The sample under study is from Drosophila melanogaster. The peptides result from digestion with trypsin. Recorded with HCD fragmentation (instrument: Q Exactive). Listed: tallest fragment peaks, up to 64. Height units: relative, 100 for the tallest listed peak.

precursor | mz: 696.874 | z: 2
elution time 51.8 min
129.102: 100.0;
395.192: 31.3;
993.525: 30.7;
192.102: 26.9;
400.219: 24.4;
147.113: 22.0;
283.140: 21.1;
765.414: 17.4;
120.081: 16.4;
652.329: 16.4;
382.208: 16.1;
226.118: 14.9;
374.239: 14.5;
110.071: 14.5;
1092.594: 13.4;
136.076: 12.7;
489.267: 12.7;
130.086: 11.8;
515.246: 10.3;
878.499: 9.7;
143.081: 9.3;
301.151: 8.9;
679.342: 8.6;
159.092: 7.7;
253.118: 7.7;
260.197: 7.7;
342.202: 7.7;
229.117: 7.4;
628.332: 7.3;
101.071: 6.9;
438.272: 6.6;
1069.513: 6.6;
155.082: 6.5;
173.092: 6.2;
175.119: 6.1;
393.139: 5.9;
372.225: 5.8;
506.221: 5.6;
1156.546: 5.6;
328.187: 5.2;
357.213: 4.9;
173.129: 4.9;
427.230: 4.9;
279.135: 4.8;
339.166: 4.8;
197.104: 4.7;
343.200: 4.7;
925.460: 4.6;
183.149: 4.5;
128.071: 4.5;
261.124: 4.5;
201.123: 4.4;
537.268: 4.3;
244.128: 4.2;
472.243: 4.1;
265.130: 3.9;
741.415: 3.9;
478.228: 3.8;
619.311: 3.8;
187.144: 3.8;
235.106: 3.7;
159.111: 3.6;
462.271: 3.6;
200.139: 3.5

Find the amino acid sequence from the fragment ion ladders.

For the precursor at m/z 696.874 in charge state 2+, the neutral mass is 1391.733 Da.

y ladder as read from the C-terminus, with water plus a proton (19.018) as the base:
y1 147.113: +128.095 = K
y2 260.197: +113.084 = L/I
y3 374.239: +114.042 = N
y4 489.267: +115.028 = a gap consistent with D
y5 652.329: +163.062 = Y
y6 765.414: +113.085 = L/I
y7 878.499: +113.085 = L/I
y8 993.525: +115.026 = D
y9 1092.594: +99.069 = V
Delta mass, final y ion to intact peptide (MH+): 300.15 = a gap, not read here

Beginning at a proton (1.007), read the b ions from the N-terminus:
b 301.151: +300.144 = a gap, not read here
b 400.219: +99.068 = V
b 515.246: +115.027 = D
b 628.332: +113.086 = L/I
b 741.415: +113.083 = L/I

Reading, N- to C-terminus: [300.144 Da]VDLLY[115.028 Da]NLK (unresolved stretches are given as masses). Each L may be isoleucine.

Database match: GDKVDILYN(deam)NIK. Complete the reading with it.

300.144: GDK, 300.143 by calculation
115.028: N(deam), 115.027 by calculation
The peptide's calculated mass is 1391.730 Da.

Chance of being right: 99%
Ions assigned:
y1-H2O	129.102
y8	993.525
b4	400.219
y1	147.113
b3-H2O	283.140
y6	765.414
y5	652.329
b4-H2O	382.208
y3	374.239
y9	1092.594
Imm-Y	136.076
y4	489.267
y1-NH3	130.086
b5	515.246
y7	878.499
b3	301.151
y2	260.197
internal DIL	342.202
b6	628.332
internal YN(deam)N	393.139
a4	372.225
internal LYN(deam)N	506.221
internal VDI	328.187
y3-NH3	357.213
internal DKV	343.200
y4-NH3	472.243
b7	741.415